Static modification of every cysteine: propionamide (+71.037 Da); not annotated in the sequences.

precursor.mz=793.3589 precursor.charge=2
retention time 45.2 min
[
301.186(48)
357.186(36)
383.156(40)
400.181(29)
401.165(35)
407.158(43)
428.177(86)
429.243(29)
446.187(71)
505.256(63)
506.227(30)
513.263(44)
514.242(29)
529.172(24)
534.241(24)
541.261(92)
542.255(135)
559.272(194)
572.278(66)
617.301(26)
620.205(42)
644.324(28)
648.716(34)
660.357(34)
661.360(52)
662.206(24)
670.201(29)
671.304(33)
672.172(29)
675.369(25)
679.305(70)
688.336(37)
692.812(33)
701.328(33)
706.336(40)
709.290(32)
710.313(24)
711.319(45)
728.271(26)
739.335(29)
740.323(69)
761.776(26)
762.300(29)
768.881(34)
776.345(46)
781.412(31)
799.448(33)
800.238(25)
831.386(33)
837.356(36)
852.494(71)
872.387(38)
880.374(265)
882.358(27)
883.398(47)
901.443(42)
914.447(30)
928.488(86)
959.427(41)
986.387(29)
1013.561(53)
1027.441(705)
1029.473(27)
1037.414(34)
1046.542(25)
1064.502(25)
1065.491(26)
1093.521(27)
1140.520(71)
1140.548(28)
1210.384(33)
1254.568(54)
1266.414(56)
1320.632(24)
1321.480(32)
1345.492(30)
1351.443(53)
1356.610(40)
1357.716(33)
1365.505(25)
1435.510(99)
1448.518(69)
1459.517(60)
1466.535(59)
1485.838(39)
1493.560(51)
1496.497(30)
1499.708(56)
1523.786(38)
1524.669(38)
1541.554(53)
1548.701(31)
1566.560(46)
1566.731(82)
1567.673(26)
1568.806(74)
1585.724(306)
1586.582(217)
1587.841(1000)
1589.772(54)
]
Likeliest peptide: ETTNIFSNCGCVR (99%)
Molecular formula: C64H104N20O23S2
Share of listed intensity explained: 27%
Bond coverage: 6 of 12
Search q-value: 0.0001
Taxon: Homo sapiens
Assignments:
428.177  b4-H2O
446.187  b4
505.256  y4
541.261  b5-H2O
559.272  b5
679.305  y5
688.336  b6-H2O
706.336  b6
776.345  b7-NH3
880.374  y7
1027.441  y8
1140.520  y9
1254.568  y10

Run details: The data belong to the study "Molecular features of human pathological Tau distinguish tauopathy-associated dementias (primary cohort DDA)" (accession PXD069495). The sample was obtained from Homo sapiens. Recorded for this sample: material: cerebral cortex; clinical group: Alzheimer disease; extract: sarkosyl-insoluble fraction. The peptides come from proteins digested with trypsin. The measurements were made on timsTOF Pro.